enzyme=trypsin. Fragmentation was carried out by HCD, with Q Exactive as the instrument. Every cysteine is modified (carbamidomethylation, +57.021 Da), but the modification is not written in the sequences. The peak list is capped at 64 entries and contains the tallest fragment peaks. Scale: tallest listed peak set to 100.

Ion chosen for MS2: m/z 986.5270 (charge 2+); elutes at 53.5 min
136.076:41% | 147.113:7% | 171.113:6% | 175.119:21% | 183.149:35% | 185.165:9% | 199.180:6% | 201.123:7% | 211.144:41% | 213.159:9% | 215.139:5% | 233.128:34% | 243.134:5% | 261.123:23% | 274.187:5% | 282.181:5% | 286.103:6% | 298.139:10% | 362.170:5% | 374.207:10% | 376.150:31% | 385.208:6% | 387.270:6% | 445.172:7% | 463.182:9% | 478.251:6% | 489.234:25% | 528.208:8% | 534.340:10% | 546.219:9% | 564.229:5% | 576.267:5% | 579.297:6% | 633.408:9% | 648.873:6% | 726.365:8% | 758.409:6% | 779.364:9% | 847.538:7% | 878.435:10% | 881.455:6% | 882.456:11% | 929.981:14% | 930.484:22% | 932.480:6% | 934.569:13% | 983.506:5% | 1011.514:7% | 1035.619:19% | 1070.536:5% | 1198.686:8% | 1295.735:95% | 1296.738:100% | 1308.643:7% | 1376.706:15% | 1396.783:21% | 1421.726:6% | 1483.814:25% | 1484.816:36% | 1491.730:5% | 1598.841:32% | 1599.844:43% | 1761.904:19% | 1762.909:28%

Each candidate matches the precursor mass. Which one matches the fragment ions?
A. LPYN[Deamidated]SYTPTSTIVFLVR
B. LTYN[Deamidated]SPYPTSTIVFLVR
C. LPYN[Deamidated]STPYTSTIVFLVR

LPYN[Deamidated]STPYTSTIVFLVR, listed as C. Matched b and y ions: 18 for A, 11 for B and 20 for C.

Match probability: 0.99
Peak assignments: y1 +R (175.119); y2 +V (274.187); y3 +L (387.270); y4 +F (534.340); y5 +V (633.408); y7 +TI (847.538); y8 +S (934.569); y9 +T (1035.619); y10 +Y (1198.686); y11 +P (1295.735); y12 +T (1396.783); y13 +S (1483.814); y14 +N[Deamidated] (1598.841); y15 +Y (1761.904); y15^2 (881.455); y16^2 +P (929.981); b2 +LP (211.144); b3 +Y (374.207); b4 +N[Deamidated] (489.234); b5 +S (576.267); a2 (183.149); internal-IV-CO (185.165); internal-IV (213.159); internal-TI (215.139); internal-PY-CO (233.128); internal-PY (261.123); internal-TPY (362.170); internal-PYN[Deamidated] (376.150); internal-PYN[Deamidated]S (463.182); internal-PYN[Deamidated]ST (564.229); imm(Y) (136.076); y16^2 13C (930.484); y11 13C (1296.738); y13 13C (1484.816); y14 13C (1599.844); y15 13C (1762.909)